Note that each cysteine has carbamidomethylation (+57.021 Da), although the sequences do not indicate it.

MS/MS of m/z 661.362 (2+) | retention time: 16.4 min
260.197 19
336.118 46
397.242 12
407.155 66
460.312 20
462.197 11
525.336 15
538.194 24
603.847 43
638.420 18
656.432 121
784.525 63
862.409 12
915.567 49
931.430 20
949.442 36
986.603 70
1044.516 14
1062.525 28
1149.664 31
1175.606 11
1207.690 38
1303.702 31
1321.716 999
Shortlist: {"DGYAMKPVSILK": "very strong, 99%"}
Modifications: none; Theoretical neutral mass: 1320.7112 Da; Matched intensity: 95%; Backbone bonds with an ion: 10 of 11; Source protein: General substrate transporter (Amuc_0419, B2UNE5); Residues: 507-518; Measured neutral mass: 1320.709 Da
Ion assignments:
260.197 19 y2
336.118 46 b3
397.242 12 int. PVSI
407.155 66 b4
460.312 20 y4
462.197 11 n/a
525.336 15 n/a
538.194 24 b5
603.847 43 y11^2
638.420 18 y6-18
656.432 121 y6
784.525 63 y7
862.409 12 b8
915.567 49 y8
931.430 20 b9-18
949.442 36 b9
986.603 70 y9
1044.516 14 b10-18
1062.525 28 b10
1149.664 31 y10
1175.606 11 b11
1207.690 38 n/a
1303.702 31 n/a
1321.716 999 p

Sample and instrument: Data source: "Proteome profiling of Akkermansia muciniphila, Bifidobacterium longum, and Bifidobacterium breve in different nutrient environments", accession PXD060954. The sample is from Akkermansia muciniphila ATCC BAA-835. Sample conditions: strain: ATCC BAA-835; treatment: monoculture; medium: BHI base medium; material: cell pellet; time: 24 h. The enzyme used for digestion was trypsin. Acquired on timsTOF Pro.